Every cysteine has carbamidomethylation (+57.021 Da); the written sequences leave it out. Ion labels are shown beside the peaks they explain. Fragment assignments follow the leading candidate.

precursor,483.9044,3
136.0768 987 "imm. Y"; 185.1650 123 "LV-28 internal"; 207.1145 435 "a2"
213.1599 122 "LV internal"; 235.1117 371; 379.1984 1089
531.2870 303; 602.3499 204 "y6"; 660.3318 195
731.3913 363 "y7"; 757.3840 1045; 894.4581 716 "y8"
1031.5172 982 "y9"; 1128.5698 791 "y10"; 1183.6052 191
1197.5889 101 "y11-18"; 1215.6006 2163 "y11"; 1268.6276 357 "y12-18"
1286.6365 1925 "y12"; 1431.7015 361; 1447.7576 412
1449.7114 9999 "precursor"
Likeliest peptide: YASPHYEGGLVEK - near certain
PTMs: none
Elemental formula: C66H96N16O21
Calculated mass: 1448.6936 Da
Cleavages seen: 7 of 12
Neutral mass: 1448.691 Da
Stretches of unproven order: G8-K13

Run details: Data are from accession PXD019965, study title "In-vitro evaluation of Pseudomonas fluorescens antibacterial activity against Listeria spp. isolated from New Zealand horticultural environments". Derived from Pseudomonas fluorescens. Sample details: material: cells; medium: BHI broth; time: 24 h growth; extract: whole-cell lysate, tryptic digest. The proteins underwent trypsin digestion. The mass spectrometer used for acquisition was TripleTOF 6600.